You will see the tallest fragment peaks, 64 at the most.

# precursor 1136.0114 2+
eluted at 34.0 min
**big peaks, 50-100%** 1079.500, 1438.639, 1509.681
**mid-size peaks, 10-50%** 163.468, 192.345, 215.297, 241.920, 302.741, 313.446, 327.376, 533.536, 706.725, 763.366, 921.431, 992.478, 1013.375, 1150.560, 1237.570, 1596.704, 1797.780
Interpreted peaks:
y7: 763.37
y9 +SA: 921.43
y10 +A: 992.48
y11 +S: 1079.50
y13 +SA: 1237.57
y15 +SN: 1438.64
y16 +A: 1509.68
y17 +S: 1596.70
y19 +SN: 1797.78
Top hit: STVDASNSASNSASASASSSAQQR (90%)
Modifications: none; Formula: C85H143N31O42; Calculated mass: 2270.0007 Da; Mass error: +3.3 ppm; Share of listed intensity explained: 60%; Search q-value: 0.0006; Protein match: Uncharacterized protein (CHLRE_09g391100v5, A0A2K3DDH8); Location: 478-501

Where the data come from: The sample material stems from Chlamydomonas reinhardtii. Experimental condition: material: cells; extract: N-terminal peptides enriched by strong cation exchange; mix: wild type (light label) and metacaspase mutant (heavy label). The peptides come from proteins digested with trypsin. Mass spectrometer: Q Exactive HF. Fragmentation method: HCD.